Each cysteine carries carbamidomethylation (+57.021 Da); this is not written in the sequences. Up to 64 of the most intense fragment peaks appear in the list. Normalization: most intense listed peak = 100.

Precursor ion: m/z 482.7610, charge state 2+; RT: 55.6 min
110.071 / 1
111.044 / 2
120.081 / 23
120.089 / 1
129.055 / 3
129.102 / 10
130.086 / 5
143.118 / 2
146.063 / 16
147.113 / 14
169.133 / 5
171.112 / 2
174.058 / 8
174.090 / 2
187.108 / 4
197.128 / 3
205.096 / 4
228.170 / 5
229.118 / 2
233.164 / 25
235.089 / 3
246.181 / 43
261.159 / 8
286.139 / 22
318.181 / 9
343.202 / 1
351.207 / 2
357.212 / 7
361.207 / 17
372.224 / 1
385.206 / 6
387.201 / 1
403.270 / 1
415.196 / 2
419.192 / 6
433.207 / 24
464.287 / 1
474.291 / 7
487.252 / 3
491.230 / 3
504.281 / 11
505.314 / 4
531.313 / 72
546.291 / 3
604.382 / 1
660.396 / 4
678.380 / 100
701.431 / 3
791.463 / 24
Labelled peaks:
- y1, 147.113
- y2, 246.181
- y3, 361.207
- y4, 474.291
- y5, 531.313
- y6, 678.380
- y7, 791.463
- b1, 174.058
- b4, 491.230
- y1-H2O, 129.102
- y1-NH3, 130.086
- y2-H2O, 228.170
- a1, 146.063
- internal GI-CO, 143.118
- internal GI, 171.112
- internal FG, 205.096
- internal ID, 229.118
- internal IF-CO, 233.164
- internal IF, 261.159
- internal GID, 286.139
- internal IFG, 318.181
- internal GIDV, 385.206
- internal FGID, 433.207
- imm(F), 120.081
First choice: (ac)-MIFGIDVK, 99%
Modified residues: acetylation on the N-terminus; Chemical formula: C45H73N9O12S; Monoisotopic mass: 963.5099 Da; Share of listed intensity explained: 85%; Species: Homo sapiens

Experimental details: The biological material was derived from Homo sapiens. Digestion of the proteins employed trypsin. Ion dissociation was performed by HCD.